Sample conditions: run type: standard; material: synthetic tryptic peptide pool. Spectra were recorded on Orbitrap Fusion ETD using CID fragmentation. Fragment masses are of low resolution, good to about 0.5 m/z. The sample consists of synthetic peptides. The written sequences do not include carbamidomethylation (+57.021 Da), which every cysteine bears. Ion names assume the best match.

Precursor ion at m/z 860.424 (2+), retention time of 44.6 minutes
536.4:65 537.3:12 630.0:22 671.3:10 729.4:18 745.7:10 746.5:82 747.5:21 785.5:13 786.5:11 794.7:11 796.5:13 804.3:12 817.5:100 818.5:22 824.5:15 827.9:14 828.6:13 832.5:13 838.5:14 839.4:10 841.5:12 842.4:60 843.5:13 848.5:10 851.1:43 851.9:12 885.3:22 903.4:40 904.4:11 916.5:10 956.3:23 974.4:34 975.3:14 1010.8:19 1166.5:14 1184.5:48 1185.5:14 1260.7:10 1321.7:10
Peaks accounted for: 817.5 [y8]; 746.5 [y7]; 536.4 [y5]; 1184.5 [b11]; 851.1 [precursor-H2O++]; 903.4 [b8]; 974.4 [b9]; 956.3 [b9-H2O]; 818.5 [y8 M+1]; 885.3 [b8-H2O]; 747.5 [y7 M+1]; 1166.5 [b11-H2O]; 975.3 [b9 M+1]; 1185.5 [b11 M+1]; 537.3 [y5 M+1]; 804.3 [b7]; 904.4 [b8 M+1]; 916.5 [y9]
Match: VDDEEDTVAPLPGHLL (prob. 90%)
Explained intensity: 64%
Bonds covered: 4 of 15
Measured neutral mass: 1718.833 Da